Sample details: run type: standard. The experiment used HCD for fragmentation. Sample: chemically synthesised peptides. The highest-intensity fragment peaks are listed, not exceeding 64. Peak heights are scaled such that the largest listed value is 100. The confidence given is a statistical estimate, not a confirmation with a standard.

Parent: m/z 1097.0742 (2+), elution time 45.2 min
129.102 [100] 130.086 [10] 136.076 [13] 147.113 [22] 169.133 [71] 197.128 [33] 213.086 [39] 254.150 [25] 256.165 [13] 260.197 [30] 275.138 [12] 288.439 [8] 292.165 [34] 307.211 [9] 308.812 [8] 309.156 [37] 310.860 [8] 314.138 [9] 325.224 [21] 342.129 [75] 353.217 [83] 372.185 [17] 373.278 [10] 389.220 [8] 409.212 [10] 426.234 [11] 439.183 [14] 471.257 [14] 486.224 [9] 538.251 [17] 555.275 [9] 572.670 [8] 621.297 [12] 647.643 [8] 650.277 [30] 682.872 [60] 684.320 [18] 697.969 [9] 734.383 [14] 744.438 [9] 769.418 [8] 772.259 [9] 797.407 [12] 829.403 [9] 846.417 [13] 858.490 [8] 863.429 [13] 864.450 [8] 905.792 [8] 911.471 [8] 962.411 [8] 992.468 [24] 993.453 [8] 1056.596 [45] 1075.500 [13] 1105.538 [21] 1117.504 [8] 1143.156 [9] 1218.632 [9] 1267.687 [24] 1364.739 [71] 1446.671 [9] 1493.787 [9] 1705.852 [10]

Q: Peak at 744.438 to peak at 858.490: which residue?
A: They sit 114.052 apart, and that matches asparagine (N) (residue mass 114.043).

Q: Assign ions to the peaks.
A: y1 +K 147.113, y2 +L 260.197, y3 +I 373.278, y6 +IEE 744.438, y7 +N 858.490, y9 +PT 1056.596, y11 +PN 1267.687, y12 +P 1364.739, y12++ 682.872, y13 +E 1493.787, y15 +PD 1705.852, b2 +YK 292.165, b3 +P 389.220, b7 829.403, b15++ 846.417, y1-H2O 129.102, y1-NH3 130.086, b2-NH3 275.138, b3-NH3 372.185, b4-NH3 471.257, internal-PPN 309.156, internal-KPV 325.224, internal-PDE 342.129, internal-PTNI 426.234, internal-PDEP 439.183, internal-PVPDE 538.251, internal-PTNIE 555.275, internal-PPNPTN 621.297, internal-PDEPPN 650.277, internal-PTNIEE 684.320, Imm-Y 136.076

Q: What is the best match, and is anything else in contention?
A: YKPVPDEPPNPTNIEEILK
Match confidence: very high

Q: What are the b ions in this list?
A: b2, b3, b7 and b15.

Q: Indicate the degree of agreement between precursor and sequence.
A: Error in ppm: -1.2 (calculated m/z 1097.0755).

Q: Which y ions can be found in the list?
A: y1, y2, y3, y6, y7, y9, y11, y12, y13 and y15.